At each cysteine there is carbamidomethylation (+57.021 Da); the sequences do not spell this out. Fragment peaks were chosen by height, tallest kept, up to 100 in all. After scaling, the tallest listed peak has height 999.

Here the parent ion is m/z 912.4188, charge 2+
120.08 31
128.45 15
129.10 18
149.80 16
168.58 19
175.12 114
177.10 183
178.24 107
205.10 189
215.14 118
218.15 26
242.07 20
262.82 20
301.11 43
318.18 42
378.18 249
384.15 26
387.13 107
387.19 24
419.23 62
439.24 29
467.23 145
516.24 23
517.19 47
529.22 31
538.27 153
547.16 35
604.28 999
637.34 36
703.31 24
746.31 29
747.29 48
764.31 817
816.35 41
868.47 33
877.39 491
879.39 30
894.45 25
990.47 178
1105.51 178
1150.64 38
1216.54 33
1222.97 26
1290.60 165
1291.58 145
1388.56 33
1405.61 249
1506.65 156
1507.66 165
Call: GFITDGQDIICPECAK
Match probability: 0.99
Modifications: only the fixed ones
Molecular formula: C77H122N20O27S2
Monoisotopic mass: 1822.8230 Da
Matched intensity: 78%
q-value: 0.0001
Protein: Paxillin homolog 1 isoform X7 (LOC113502386, A0A7E5WHU6)
Residues: 633-648
Species: Trichoplusia ni
Precursor neutral mass: 1822.823 Da
Stretches of unproven order: G1-F2, G6-Q7, P12-E13, A15-K16
Interpreted peaks:
Imm-F 120.08
y(1)-H2O 129.10
a(2) 177.10
b(2) 205.10
internal-IT 215.14
y(2) 218.15
internal-DGQ 301.11
b(3) 318.18
y(3) 378.18
internal-CPE 387.13
b(4) 419.23
b(5)-H2O 516.24
internal-CPEC 547.16
y(5) 604.28
y(12) 2+ 703.31
y(6)-H2O 746.31
y(6)-NH3 747.29
y(6) 764.31
b(8)-H2O 816.35
y(7) 877.39
y(8) 990.47
y(9) 1105.51
y(10)-NH3 1216.54
y(11) 1290.60
y(12)-NH3 1388.56
y(12) 1405.61
y(13) 1506.65

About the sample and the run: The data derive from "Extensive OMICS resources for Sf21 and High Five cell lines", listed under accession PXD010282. Species in the dataset: Spodoptera frugiperda and Trichoplusia ni. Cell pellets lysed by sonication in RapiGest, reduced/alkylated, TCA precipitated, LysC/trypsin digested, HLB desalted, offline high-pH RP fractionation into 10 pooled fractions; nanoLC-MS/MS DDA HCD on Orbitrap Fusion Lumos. The sample: strain: High Five; material: cells; extract: tryptic peptides, high pH reversed-phase prefractionated; method: MaxQuant Andromeda peak list, HCD FTMS. The enzyme used for digestion was trypsin. Charge deconvolution was applied to those fragments whose charge was readable.